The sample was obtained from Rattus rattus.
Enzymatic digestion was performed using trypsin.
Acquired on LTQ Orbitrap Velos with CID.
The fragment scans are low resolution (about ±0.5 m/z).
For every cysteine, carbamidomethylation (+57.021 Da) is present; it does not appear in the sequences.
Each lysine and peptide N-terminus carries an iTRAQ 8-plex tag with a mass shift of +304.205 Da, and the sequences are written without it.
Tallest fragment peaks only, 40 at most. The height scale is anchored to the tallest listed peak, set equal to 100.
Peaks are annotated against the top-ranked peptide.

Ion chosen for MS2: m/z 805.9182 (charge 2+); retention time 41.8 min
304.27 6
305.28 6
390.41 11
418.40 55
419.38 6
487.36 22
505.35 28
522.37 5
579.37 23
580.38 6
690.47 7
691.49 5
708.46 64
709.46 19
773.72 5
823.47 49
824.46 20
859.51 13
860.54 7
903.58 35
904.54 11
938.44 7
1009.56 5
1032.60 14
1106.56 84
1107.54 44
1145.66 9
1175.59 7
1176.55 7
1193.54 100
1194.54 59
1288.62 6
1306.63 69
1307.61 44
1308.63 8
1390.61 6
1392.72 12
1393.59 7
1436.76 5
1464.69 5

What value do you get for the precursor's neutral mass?
1609.822 Da, which is the difference m/z − 1.00728 multiplied by 2.

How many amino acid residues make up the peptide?
The peptide has 11 residues.

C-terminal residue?
Arginine, written R.

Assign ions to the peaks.
- y4+, 579.37
- y5+, 708.46
- y6+, 823.47
- y7+, 938.44
- y8+, 1009.56
- y9+, 1106.56
- y10+, 1193.54
- b1+, 418.40
- b2+, 505.35
- b6+, 903.58
- b7+, 1032.60
- b8+, 1145.66
- b10+, 1436.76
- y5-H2O+, 690.47
- y10-H2O+, 1175.59
- y10-NH3+, 1176.55
- b2-H2O+, 487.36
- a1+, 390.41
- b1+ isotope, 419.38
- y4+ isotope, 580.38
- y5+ isotope, 709.46
- y6+ isotope, 824.46
- b6+ isotope, 904.54
- y9+ isotope, 1107.54
- y10+ isotope, 1194.54

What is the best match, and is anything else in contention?
LSPADDELYQR
Posterior probability: 99%

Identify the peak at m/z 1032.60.
At m/z 1032.60 the ion is b7+, which denotes the first 7 residues (LSPADDE), charge 1+.

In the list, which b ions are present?
b1, b2, b6, b7, b8 and b10.

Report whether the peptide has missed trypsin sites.
No missed sites.